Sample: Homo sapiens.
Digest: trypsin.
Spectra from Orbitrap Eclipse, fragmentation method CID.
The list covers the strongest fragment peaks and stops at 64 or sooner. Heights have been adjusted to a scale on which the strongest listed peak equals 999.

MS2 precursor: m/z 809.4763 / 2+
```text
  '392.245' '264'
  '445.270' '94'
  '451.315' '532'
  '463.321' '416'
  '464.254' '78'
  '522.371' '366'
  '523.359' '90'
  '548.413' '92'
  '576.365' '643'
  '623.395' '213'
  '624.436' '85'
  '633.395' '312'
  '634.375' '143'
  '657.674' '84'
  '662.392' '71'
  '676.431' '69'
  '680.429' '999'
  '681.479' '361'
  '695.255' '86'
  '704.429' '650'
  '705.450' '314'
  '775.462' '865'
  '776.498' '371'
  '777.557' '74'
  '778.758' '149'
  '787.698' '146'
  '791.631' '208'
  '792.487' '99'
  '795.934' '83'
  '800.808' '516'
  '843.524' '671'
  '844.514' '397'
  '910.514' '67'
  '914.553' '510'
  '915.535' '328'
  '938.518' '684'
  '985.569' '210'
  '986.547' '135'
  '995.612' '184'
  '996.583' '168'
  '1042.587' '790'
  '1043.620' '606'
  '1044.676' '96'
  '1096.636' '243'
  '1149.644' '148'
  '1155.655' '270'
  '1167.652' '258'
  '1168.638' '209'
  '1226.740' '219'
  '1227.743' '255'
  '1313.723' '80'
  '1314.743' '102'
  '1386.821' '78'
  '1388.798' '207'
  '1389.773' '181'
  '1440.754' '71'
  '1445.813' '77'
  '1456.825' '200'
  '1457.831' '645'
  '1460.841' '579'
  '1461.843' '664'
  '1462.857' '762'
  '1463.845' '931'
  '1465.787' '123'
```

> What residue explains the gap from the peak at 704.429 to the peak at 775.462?
The spacing comes out at 71.033. That corresponds to alanine (A), residue mass 71.037.

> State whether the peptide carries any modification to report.
Yes, a TMTpro tag on the N-terminus and a TMTpro tag on K11.

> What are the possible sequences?
[+304.2071]-SALGAAYGTAK[+304.2071]
ID confidence: confident
Lower-ranked matches: none in contention

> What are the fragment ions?
392.245: b1
445.270: b2-H2O
451.315: y1
522.371: y2
576.365: b3
623.395: y3
633.395: b4
662.392: y4-H2O
676.431: a5
680.429: y4
704.429: b5
775.462: b6
914.553: y6
938.518: b7
985.569: y7
1042.587: y8
1096.636: b9
1149.644: b10-H2O
1155.655: y9
1167.652: b10
1168.638: b10 M+1
1226.740: y10
1227.743: y10 M+1

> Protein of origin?
V-type proton ATPase 16 kDa proteolipid subunit c (ATP6V0C, P27449), residues 26 to 36.